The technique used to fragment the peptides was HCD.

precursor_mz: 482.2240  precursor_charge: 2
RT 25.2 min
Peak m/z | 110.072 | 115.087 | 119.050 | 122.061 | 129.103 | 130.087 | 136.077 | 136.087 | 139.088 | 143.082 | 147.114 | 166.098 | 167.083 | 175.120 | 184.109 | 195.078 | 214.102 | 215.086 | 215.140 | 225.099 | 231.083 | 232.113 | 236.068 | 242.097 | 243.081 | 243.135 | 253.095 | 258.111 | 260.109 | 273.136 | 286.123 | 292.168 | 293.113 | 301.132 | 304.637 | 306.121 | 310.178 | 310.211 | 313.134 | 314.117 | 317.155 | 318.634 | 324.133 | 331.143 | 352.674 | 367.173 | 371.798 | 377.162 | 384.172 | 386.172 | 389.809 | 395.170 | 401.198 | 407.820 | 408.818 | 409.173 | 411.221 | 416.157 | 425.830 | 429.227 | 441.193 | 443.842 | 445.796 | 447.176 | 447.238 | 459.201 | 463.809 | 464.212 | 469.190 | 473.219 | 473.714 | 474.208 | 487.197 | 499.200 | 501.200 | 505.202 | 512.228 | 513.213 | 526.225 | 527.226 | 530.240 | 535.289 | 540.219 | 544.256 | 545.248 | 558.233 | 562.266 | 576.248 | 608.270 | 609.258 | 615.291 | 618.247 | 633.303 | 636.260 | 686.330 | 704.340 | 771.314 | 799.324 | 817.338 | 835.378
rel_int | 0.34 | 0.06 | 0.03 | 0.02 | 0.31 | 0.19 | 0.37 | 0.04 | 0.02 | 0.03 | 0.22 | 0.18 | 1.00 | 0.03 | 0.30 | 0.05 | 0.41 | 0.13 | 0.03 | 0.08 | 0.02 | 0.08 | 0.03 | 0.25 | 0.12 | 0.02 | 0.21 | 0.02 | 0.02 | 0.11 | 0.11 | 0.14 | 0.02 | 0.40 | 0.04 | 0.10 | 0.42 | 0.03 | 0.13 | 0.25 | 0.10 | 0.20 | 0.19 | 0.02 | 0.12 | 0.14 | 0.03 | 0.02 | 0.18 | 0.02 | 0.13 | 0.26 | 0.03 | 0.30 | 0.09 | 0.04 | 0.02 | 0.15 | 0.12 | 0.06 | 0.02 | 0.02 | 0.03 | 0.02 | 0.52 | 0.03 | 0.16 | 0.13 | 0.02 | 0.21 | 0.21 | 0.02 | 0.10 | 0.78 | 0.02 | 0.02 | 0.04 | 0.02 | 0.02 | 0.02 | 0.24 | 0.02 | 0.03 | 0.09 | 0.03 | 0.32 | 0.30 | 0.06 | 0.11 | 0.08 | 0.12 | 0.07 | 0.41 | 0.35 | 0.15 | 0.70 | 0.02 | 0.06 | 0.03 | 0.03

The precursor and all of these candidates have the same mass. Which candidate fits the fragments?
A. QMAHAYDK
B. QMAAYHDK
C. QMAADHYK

QMAADHYK, labeled C. Matched b and y ions per candidate: 10 for A, 11 for B and 13 for C.

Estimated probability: 99%
Fragment ions:
m/z 147.114: y1
m/z 310.178: y2
m/z 447.238: y3
m/z 562.266: y4
m/z 633.303: y5
m/z 317.155: y5++
m/z 704.340: y6
m/z 352.674: y6++
m/z 835.378: y7
m/z 260.109: b2
m/z 331.143: b3
m/z 817.338: b7
m/z 409.173: b7++
m/z 129.103: y1-H2O
m/z 130.087: y1-NH3
m/z 292.168: y2-H2O
m/z 429.227: y3-H2O
m/z 544.256: y4-H2O
m/z 615.291: y5-H2O
m/z 686.330: y6-H2O
m/z 242.097: b2-H2O
m/z 243.081: b2-NH3
m/z 313.134: b3-H2O
m/z 314.117: b3-NH3
m/z 384.172: b4-H2O
m/z 499.200: b5-H2O
m/z 636.260: b6-H2O
m/z 318.634: b6-H2O++
m/z 799.324: b7-H2O
m/z 232.113: a2
m/z 473.219: precursor-H2O++
m/z 473.714: precursor-NH3++
m/z 115.087: AA-CO internal
m/z 143.082: AA internal
m/z 225.099: DH-CO internal
m/z 253.095: DH internal
m/z 258.111: AAD internal
m/z 273.136: HY-CO internal
m/z 301.132: HY internal
m/z 324.133: ADH internal
m/z 395.170: AADH internal
m/z 416.157: DHY internal
m/z 487.197: ADHY internal
m/z 110.072: imm H
m/z 136.077: imm Y